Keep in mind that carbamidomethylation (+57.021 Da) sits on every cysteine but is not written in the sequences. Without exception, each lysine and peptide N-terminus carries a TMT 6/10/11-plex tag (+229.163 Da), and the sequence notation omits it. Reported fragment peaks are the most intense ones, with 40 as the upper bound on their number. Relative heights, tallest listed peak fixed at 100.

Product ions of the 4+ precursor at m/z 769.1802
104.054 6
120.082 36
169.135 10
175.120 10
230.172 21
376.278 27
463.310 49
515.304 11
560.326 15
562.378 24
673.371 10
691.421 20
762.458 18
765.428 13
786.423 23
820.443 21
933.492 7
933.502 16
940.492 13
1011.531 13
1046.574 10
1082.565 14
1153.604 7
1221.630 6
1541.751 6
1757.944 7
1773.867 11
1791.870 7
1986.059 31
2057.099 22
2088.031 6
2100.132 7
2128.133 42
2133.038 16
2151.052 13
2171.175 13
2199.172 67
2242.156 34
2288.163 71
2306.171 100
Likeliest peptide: TASAPEFLPFVRPDIDAAAIAEVSK - 0.99
Mods: only the fixed ones
Chemical formula: C135[13C]8H227N31[15N]2O41
Theoretical neutral mass: 3072.6901 Da
Precursor mass error: +0.5 ppm
Explained intensity: 51%
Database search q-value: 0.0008
Taxon: Cupriavidus necator
Observed mass: 3072.692 Da
Order not fixed by the main ion series: T1-A4, P5-E6, P9-D14, I15-D16
Peak annotations: y1 (376.278); y2 (463.310); y3 (562.378); y4 (691.421); y5 (762.458); b4 (560.326); b6 (786.423); b7 (933.492); b8 (1046.574); b14 (1757.944); b16 (1986.059); b17 (2057.099); b18 (2128.133); b19 (2199.172); a18 (2100.132); a19 (2171.175); imm(F) (120.082); cleaved tag (230.172)

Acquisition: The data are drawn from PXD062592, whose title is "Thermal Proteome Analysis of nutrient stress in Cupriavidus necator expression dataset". The analysed material came from Cupriavidus necator H16. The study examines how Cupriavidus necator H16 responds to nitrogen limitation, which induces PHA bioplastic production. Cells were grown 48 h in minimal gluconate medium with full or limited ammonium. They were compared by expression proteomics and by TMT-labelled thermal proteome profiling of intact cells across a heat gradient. Sample details: strain: H16; material: cells. The protease here was trypsin. Instrument used: Q Exactive. Charge deconvolution was applied to those fragments whose charge was readable.